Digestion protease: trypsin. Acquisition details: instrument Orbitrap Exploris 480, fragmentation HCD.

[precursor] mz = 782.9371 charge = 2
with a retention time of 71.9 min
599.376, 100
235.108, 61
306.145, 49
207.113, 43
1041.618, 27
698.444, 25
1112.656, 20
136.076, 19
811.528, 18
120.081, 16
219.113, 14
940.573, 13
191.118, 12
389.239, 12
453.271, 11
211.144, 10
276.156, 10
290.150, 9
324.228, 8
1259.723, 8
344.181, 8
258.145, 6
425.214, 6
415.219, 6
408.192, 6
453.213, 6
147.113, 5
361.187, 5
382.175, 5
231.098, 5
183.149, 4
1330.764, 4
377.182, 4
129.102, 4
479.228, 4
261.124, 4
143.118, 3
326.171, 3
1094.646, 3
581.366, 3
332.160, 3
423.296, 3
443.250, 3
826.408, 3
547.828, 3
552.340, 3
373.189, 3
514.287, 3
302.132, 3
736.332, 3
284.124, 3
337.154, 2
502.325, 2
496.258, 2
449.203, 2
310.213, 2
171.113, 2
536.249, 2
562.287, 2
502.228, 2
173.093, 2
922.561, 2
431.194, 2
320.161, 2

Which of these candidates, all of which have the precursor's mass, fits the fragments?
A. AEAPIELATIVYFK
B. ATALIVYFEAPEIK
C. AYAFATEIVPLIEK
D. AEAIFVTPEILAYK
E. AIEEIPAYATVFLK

Candidate C. How many b and y ions does each candidate match? 1 for A, 3 for B, 15 for C, 1 for D and 1 for E.

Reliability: 0.99
Fragment assignments: {"120.08": "immonium F", "129.10": "y1-H2O+", "136.08": "immonium Y", "147.11": "y1+", "173.09": "int AT", "183.15": "int PL-CO", "191.12": "int AF-CO", "207.11": "a2+", "211.14": "int PL", "219.11": "int AF", "231.10": "int TE", "235.11": "b2+", "258.15": "y2-H2O+", "276.16": "y2+", "284.12": "int ATE-H2O", "290.15": "int AFA", "302.13": "int ATE", "306.15": "b3+", "310.21": "int IVP", "320.16": "int FAT", "324.23": "int PLI", "326.17": "int TEI-H2O", "344.18": "int TEI", "382.18": "int YAF", "389.24": "y3+", "415.22": "int ATEI", "423.30": "int IVPL", "443.25": "int TEIV", "449.20": "int FATE", "453.21": "b4+", "453.27": "int PLIE", "502.33": "y4+", "547.83": "y10-H2O++", "581.37": "y5-H2O+", "599.38": "y5+", "698.44": "y6+", "736.33": "b7-H2O+", "811.53": "y7+", "922.56": "y8-H2O+", "940.57": "y8+", "1041.62": "y9+", "1094.65": "y10-H2O+", "1112.66": "y10+", "1259.72": "y11+", "1330.76": "y12+"}